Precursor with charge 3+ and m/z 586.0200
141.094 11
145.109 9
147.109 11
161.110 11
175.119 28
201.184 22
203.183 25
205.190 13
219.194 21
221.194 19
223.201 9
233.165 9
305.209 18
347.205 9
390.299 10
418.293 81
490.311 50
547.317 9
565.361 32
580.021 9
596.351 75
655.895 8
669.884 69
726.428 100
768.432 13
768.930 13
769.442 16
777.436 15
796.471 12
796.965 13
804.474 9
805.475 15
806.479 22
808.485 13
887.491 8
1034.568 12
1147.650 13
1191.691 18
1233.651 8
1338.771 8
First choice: [iTRAQ8plex]-IFPDK[iTRAQ8plex]TVTAR
Confidence in the match: firm
Alternative assignments: nothing close
Chemical formula: C66[13C]14H134N20[15N]2O21 | Theoretical neutral mass: 1755.0504 Da | Explained intensity: 51% | Cleavages seen: 7 of 9 | Source protein: Large ribosomal subunit protein uL16c (rpl16, A0T0I6) | Protein's organism: Phaeodactylum tricornutum | Stretches of unproven order: P3-D4, T8-A9
Fragment assignments: y1 (175.119); whole tag (305.209); y3 (347.205); a1 (390.299); b1 (418.293); y6(2+) (490.311); y5 (547.317); b2 (565.361); prec-H2O(3+) (580.021); y8(2+) (596.351); b6(2+) (655.895); y9(2+) (669.884); b4 (777.436); y8 (1191.691); y9 (1338.771)

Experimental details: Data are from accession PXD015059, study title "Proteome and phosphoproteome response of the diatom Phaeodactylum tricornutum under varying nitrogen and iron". Derived from Phaeodactylum tricornutum. Experimental condition: material: cells. Digested with trypsin. Which instrument? LTQ Orbitrap Velos.